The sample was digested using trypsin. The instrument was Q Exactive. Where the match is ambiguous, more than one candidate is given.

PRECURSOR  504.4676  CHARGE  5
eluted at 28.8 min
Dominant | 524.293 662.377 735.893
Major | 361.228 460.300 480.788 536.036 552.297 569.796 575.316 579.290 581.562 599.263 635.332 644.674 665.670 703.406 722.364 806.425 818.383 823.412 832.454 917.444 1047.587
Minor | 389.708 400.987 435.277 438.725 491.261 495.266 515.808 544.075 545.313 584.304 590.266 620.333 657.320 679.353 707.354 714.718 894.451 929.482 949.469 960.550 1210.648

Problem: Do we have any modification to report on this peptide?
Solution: Yes. Modification entry: oxidation on M11.

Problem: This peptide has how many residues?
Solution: 22 amino acid residues.

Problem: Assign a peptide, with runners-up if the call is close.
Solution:
  IEAPIHSSNVM[Oxidation]LYSKEKDVVSR - very strong, 99%

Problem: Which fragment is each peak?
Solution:
524.29: y9²⁺
575.32: y5
662.38: y11²⁺
665.67: y17³⁺
703.41: y6
735.89: y12²⁺
832.45: y7
929.48: y16²⁺
949.47: b9
960.55: y8
1047.59: y9
1210.65: y10

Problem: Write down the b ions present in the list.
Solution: b9.